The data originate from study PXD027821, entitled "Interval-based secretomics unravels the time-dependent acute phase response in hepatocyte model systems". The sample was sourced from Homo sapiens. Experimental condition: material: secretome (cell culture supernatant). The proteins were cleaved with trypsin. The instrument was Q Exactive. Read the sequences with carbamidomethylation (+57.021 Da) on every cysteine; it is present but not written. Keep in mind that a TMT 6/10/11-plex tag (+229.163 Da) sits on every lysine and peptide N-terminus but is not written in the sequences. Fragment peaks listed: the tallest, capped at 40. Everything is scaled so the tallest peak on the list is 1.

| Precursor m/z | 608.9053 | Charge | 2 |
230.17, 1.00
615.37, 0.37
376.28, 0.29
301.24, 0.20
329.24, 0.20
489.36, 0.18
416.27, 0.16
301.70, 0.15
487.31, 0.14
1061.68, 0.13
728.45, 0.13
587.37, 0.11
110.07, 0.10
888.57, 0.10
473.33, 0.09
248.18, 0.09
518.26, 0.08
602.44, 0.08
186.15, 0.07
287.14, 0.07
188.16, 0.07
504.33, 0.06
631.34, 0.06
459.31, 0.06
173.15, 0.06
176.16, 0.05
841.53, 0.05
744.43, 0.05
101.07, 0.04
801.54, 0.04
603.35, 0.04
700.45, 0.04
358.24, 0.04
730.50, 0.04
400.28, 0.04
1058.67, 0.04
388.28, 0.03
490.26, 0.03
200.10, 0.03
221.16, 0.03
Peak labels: {"intact tag": 230.17, "b4": 615.37, "y1": 376.28, "a1": 301.24, "b1": 329.24, "y2": 489.36, "b2": 416.27, "b3": 487.31, "b5": 728.45, "a4": 587.37, "y6": 888.57, "y3": 602.44, "int. SAQ": 287.14, "a3": 459.31, "b6": 841.53, "imm. Q": 101.07, "y5": 801.54, "a5": 700.45, "y4": 730.50, "a2": 388.28, "int. AQ": 200.10}
Top candidate: VSAQILK, very high, 99%
Theoretical neutral mass: 1215.7957 Da | Explained intensity: 73% | Protein: Protein diaphanous homolog 2 (DIAPH2, O60879) | Location: 907-913 | Order not fixed by the main ion series: none